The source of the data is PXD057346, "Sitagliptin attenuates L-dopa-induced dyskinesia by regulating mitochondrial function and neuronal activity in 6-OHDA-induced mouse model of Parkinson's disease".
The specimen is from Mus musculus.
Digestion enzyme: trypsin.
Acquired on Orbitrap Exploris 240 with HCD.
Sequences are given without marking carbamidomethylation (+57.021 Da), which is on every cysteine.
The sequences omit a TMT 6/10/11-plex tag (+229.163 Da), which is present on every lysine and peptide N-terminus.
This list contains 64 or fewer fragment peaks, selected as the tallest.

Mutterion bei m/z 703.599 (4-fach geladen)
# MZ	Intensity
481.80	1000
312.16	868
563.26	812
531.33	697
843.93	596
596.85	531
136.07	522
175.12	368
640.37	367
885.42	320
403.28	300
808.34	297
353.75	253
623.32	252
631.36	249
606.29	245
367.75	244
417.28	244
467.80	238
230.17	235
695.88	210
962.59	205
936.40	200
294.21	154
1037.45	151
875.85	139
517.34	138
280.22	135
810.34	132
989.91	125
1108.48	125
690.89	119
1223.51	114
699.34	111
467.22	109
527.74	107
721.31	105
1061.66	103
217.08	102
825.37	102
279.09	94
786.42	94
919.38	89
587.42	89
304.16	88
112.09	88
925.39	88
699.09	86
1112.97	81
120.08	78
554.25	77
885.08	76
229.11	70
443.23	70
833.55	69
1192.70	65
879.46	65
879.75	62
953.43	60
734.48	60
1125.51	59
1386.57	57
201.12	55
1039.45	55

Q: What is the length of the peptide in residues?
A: Length: 19 residues.

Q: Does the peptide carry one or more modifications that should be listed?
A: The answer is yes: deamidation on N10.

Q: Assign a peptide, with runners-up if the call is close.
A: KFVEVMSEYN(+0.98)ATQSDYRER (0.99)

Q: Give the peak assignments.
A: 481.80 (b4 2+); 312.16 (y4 2+); 563.26 (y9 2+); 531.33 (b5 2+); 843.93 (b10 2+); 596.85 (b6 2+); 136.07 (imm. Y); 175.12 (y1); 640.37 (b7 2+); 808.34 (y6-NH3); 623.32 (y4); 631.36 (b7-H2O 2+); 606.29 (y4-NH3); 367.75 (b2 2+); 417.28 (b3 2+); 230.17 (tag ion); 695.88 (b8-H2O 2+); 962.59 (b4); 936.40 (y7-NH3); 294.21 (b1 2+); 1037.45 (y8-NH3); 875.85 (y14 2+); 810.34 (y13 2+); 989.91 (y16 2+); 1108.48 (y9-NH3); 1223.51 (y10-NH3); 699.34 (precursor-NH3 4+); 527.74 (y8 2+); 721.31 (y5-NH3); 1061.66 (b5); 217.08 (int SE); 825.37 (y6); 279.09 (int YN(+0.98)); 786.42 (b9 2+); 587.42 (b1); 304.16 (y2); 112.09 (imm. R-NH3); 925.39 (y15 2+); 699.09 (precursor-H2O 4+); 1112.97 (y18 2+); 120.08 (imm. F); 554.25 (y9-H2O 2+); 229.11 (int VE); 443.23 (y3-NH3); 833.55 (b3); 1192.70 (b6); 879.75 (b18 3+); 953.43 (y7); 734.48 (b2); 1125.51 (y9); 1386.57 (y11-NH3); 201.12 (int VE-CO); 1039.45 (y17 2+)

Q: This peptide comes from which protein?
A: Syntaxin-1A (Stx1a, O35526), residues 126 to 144.

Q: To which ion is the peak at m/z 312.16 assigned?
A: The identity of the m/z 312.16 peak is y4 2+: the last 4 residues (YRER), charge 2+.